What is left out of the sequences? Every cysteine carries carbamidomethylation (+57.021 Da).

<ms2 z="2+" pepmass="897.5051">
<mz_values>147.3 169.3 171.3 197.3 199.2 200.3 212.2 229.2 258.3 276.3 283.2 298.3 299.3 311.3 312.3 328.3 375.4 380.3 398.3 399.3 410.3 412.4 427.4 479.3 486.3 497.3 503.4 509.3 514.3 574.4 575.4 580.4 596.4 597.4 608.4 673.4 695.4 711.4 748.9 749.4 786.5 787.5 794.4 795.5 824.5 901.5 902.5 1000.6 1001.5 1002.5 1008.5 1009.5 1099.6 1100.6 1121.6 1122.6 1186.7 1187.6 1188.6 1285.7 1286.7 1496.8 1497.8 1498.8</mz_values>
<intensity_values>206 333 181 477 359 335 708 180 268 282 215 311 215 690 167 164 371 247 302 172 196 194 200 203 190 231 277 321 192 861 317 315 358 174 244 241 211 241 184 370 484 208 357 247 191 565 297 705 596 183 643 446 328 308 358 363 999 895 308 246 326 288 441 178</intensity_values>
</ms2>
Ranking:
1. VPTPNVSVVDLVAQVEK, 0.99
Modified residues: none
Elemental formula: C80H136N20O26
Theoretical neutral mass: 1792.9935 Da
Explained intensity: 55%
Bonds covered: 14 of 16
Precursor neutral mass: 1792.996 Da
Stretches of unproven order: V1-P2, P4-N5
Fragment annotation:
* 147.3 = y1
* 169.3 = a2
* 197.3 = b2
* 276.3 = y2
* 298.3 = b3
* 375.4 = y3
* 486.3 = y4-NH3
* 503.4 = y4
* 509.3 = b5
* 574.4 = y5
* 575.4 = y5 isotope
* 580.4 = a6
* 608.4 = b6
* 673.4 = y6
* 695.4 = b7
* 748.9 = y14²⁺
* 786.5 = y7
* 787.5 = y7 isotope
* 794.4 = b8
* 901.5 = y8
* 902.5 = y8 isotope
* 1000.6 = y9
* 1008.5 = b10
* 1009.5 = b10 isotope
* 1099.6 = y10
* 1121.6 = b11
* 1186.7 = y11
* 1187.6 = y11 isotope
* 1285.7 = y12
* 1496.8 = y14

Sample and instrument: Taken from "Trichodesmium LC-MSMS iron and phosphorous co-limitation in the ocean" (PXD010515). Sample origin: Trichodesmium erythraeum IMS101. The sample: strain: IMS101. Proteolysis: trypsin. The instrument in this experiment was Orbitrap Fusion. Expect fragment mass errors of up to 0.5 m/z.